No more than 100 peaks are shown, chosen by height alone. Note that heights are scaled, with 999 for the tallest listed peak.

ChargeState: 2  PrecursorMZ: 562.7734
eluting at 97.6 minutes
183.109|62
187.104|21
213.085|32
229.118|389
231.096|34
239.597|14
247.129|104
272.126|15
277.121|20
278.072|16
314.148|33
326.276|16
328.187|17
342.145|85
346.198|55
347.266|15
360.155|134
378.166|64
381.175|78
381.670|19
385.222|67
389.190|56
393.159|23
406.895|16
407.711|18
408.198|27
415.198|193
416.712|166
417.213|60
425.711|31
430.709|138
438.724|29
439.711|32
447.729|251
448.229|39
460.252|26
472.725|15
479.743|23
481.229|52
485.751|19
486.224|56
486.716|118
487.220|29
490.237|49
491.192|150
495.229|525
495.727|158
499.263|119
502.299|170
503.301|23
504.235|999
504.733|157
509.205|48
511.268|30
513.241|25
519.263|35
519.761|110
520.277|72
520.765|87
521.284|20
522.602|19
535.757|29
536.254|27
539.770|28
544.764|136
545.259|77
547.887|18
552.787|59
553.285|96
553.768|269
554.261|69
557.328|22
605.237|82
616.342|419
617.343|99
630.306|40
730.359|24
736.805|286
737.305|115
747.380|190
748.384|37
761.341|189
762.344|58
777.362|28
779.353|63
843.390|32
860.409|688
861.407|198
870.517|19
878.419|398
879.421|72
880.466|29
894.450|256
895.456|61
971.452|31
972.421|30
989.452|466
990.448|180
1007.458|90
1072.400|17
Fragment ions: 213.085 (b2-H2O), 229.118 (y2-H2O), 231.096 (b2), 247.129 (y2), 328.187 (y3-H2O), 346.198 (y3), 360.155 (b3-H2O), 378.166 (b3), 381.175 (b6-H2O++), 381.670 (b6-NH3++), 385.222 (int(RVE)), 393.159 (int(FMN)), 430.709 (b7-H2O++), 438.724 (y7-H2O++), 439.711 (b7++), 447.729 (y7++), 448.229 (y7++ iso1), 491.192 (b4-H2O), 495.229 (b8-H2O++), 495.727 (b8-H2O++ iso1), 499.263 (int(NRVE)), 502.299 (y4), 503.301 (y4 iso1), 504.235 (b8++), 504.733 (b8++ iso1), 509.205 (b4), 553.768 (parent-H2O++), 554.261 (parent-NH3++), 605.237 (b5-H2O), 616.342 (y5), 617.343 (y5 iso1), 730.359 (y6-NH3), 747.380 (y6), 748.384 (y6 iso1), 761.341 (b6-H2O), 762.344 (b6-H2O iso1), 779.353 (b6), 860.409 (b7-H2O), 861.407 (b7-H2O iso1), 878.419 (b7), 879.421 (b7 iso1), 894.450 (y7), 895.456 (y7 iso1), 989.452 (b8-H2O), 990.448 (b8-H2O iso1), 1007.458 (b8)
Likeliest peptide: ETFMNRVEV
Confidence: 99%
Could also be: n/a
Calculated mass: 1123.5332 Da | Error: -0.8 ppm | Explained intensity: 74% | Bonds covered: 7 of 8 | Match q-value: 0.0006 | Organism: Homo sapiens | Residues the ladder does not order: E1-T2

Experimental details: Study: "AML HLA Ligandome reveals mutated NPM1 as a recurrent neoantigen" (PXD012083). The analysed material came from Homo sapiens. The study profiles HLA class I and class II (HLA-DR) ligandomes of primary acute myeloid leukemia tumor samples and two AML cell lines to look for endogenous neoantigens from recurrent shared mutations such as NPM1. Thirteen patient PBMC samples were each measured three times with complementary acquisition methods on an Orbitrap Elite, and the cell lines were measured on a Fusion Lumos. Experimental condition: material: peripheral blood mononuclear cells; clinical group: acute myeloid leukemia; extract: HLA-bound peptides (immunoprecipitation). Which protease was used? None; the peptides were measured undigested. The data were collected using CID fragmentation.